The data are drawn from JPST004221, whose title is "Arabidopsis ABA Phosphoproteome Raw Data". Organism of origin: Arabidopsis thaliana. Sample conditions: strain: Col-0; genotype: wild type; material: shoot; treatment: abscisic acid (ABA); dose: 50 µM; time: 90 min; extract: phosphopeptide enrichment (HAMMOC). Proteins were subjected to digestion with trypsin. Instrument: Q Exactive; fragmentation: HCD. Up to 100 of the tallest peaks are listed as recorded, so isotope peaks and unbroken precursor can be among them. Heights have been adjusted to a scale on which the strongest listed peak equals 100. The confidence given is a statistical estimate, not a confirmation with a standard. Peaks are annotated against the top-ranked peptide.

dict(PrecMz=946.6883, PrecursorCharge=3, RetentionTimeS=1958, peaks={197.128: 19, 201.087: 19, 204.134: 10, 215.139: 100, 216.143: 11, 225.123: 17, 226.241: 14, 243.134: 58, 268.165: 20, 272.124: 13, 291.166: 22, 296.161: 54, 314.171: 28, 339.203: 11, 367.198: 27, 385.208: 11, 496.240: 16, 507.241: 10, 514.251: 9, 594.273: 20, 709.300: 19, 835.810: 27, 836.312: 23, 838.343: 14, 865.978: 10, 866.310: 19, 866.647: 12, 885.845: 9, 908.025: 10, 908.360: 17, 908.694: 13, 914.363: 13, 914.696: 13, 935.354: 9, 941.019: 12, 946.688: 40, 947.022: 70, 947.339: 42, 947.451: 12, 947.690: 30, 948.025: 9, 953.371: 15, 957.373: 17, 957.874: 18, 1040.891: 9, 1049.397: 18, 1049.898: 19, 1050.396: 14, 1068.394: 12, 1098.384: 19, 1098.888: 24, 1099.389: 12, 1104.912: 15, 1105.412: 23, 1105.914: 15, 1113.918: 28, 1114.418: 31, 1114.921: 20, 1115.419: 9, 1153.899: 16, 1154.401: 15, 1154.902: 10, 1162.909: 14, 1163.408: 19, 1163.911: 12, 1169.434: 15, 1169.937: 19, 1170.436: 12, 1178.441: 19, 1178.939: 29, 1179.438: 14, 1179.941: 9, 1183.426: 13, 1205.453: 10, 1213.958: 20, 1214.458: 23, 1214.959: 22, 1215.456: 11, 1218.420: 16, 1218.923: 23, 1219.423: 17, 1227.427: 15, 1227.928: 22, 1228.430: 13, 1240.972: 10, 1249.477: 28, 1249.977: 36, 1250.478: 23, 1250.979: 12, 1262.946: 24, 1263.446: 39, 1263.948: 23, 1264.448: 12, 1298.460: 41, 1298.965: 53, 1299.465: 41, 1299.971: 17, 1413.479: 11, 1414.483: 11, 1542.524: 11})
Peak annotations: 201.09: internal AE, 204.13: y2, 215.14: a2, 216.14: a2 M+1, 225.12: b2-H2O, 243.13: b2, 272.12: internal AAE, 291.17: y3, 296.16: b3-H2O, 314.17: b3, 367.20: b4-H2O, 385.21: b4, 496.24: b5-H2O, 507.24: y5, 514.25: b5, 594.27: y6, 709.30: y7, 835.81: y15^2+, 836.31: y15^2+ M+1, 838.34: y8, 865.98: y24^3+, 866.31: y24^3+ M+1, 866.65: y24^3+ M+2, 935.35: y9-H2O, 946.69: precursor^3+, 947.02: precursor^3+ M+1, 953.37: y9, 957.37: y18^2+, 957.87: y18^2+ M+1, 1049.40: y20-H3PO4^2+, 1049.90: y20-H3PO4^2+ M+1, 1050.40: y20-H3PO4^2+ M+2, 1068.39: y10, 1098.38: y20^2+, 1098.89: y20^2+ M+1, 1099.39: y20^2+ M+2, 1113.92: y21-H3PO4^2+, 1114.42: y21-H3PO4^2+ M+1, 1114.92: y21-H3PO4^2+ M+2, 1115.42: y21-H3PO4^2+ M+3, 1153.90: y21-H2O^2+, 1154.40: y21-H2O^2+ M+1, 1154.90: y21-H2O^2+ M+2, 1162.91: y21^2+, 1163.41: y21^2+ M+1, 1163.91: y21^2+ M+2, 1178.44: y22-H3PO4^2+, 1178.94: y22-H3PO4^2+ M+1, 1179.44: y22-H3PO4^2+ M+2, 1179.94: y22-H3PO4^2+ M+3, 1183.43: y11, 1213.96: y23-H3PO4^2+, 1214.46: y23-H3PO4^2+ M+1, 1214.96: y23-H3PO4^2+ M+2, 1215.46: y23-H3PO4^2+ M+3, 1218.42: y22-H2O^2+, 1218.92: y22-H2O^2+ M+1, 1219.42: y22-H2O^2+ M+2, 1227.43: y22^2+, 1227.93: y22^2+ M+1, 1228.43: y22^2+ M+2, 1249.48: y24-H3PO4^2+, 1249.98: y24-H3PO4^2+ M+1, 1250.48: y24-H3PO4^2+ M+2, 1250.98: y24-H3PO4^2+ M+3, 1262.95: y23^2+, 1263.45: y23^2+ M+1, 1263.95: y23^2+ M+2, 1264.45: y23^2+ M+3, 1298.46: y12, 1299.47: y12 M+1, 1413.48: y13, 1414.48: y13 M+1, 1542.52: y14
Rank 1: ELAAEES[Phospho]DGSVKEDDDDDEDSSESGK, confident
Mass error: +0.8 ppm
Cleavages seen: 19 of 25
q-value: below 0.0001
Neutral mass: 2837.043 Da
Stretches of unproven order: E1-L2, S7-D8, G9-V11, S22-E23, G25-K26